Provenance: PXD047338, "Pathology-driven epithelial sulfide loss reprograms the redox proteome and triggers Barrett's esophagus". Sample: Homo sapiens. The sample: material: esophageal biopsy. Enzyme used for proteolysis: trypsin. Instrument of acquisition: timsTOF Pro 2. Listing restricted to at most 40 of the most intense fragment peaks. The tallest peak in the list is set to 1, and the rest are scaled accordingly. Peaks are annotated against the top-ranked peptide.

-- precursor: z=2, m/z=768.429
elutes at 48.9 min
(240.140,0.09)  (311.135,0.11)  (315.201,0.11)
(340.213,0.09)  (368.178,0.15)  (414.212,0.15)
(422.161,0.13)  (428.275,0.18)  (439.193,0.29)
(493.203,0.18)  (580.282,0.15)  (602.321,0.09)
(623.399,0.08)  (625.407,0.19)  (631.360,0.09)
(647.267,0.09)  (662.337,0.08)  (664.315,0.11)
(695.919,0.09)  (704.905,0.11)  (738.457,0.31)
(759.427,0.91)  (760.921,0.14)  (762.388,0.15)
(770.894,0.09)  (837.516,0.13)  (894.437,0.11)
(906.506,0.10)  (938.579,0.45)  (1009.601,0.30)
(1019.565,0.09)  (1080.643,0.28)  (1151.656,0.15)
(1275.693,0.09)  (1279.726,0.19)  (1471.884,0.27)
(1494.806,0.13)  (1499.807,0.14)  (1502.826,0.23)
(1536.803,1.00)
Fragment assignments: y3 315.201, y7 738.457, y8 837.516, y9 938.579, y10 1009.601, y11 1080.643, y12 1151.656, y13 1279.726, y13-H2O(2+) 631.360, b4-NH3 439.193, b6-H2O 580.282, b9-H2O 894.437, b13-NH3 1275.693, parent-H2O(2+) 759.427
Matches:
1. QQQAAATVNPVLAPK | almost certain, 99%
Modified residues: none; Protein: Ankyrin repeat domain-containing protein 35 (ANKRD35, Q8N283); Species: Homo sapiens; Measured neutral mass: 1534.843 Da; Order not shown by the fragments: N9-L12, A13-K15